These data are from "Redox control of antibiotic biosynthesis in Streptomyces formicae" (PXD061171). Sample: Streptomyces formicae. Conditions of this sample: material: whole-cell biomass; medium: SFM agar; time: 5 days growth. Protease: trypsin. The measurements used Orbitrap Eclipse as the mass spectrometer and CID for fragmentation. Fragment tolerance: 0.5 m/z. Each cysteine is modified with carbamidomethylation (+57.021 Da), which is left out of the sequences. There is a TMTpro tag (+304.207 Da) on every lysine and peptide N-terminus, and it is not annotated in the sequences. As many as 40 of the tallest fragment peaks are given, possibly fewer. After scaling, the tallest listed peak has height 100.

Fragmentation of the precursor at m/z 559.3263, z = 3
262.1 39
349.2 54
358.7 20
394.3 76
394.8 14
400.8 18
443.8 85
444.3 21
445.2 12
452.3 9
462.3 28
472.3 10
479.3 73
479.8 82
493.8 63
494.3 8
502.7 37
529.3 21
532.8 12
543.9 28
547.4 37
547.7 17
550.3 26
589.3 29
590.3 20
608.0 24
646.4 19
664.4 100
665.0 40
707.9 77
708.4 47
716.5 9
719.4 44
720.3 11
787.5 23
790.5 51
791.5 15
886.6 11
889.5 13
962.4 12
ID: LVAQAVAEQLSSR (confidence 99%)
Formula: C66[13C]7H127N19[15N]2O23
Calculated mass: 1674.9589 Da
Precursor mass error: -1.1 ppm
Explained intensity: 55%
Cleavages seen: 8 of 12
Measured neutral mass: 1674.957 Da
Matched peaks: 262.1 = y(2) | 349.2 = y(3) | 358.7 = b(4)^2+ | 443.8 = b(6)^2+ | 462.3 = y(4) | 479.8 = b(7)^2+ | 543.9 = b(8)^2+ | 590.3 = y(5) | 608.0 = b(9)^2+ | 664.4 = b(10)^2+ | 707.9 = b(11)^2+ | 716.5 = b(4) | 719.4 = y(6) | 720.3 = y(6) isotope | 787.5 = b(5) | 790.5 = y(7) | 791.5 = y(7) isotope | 886.6 = b(6) | 889.5 = y(8)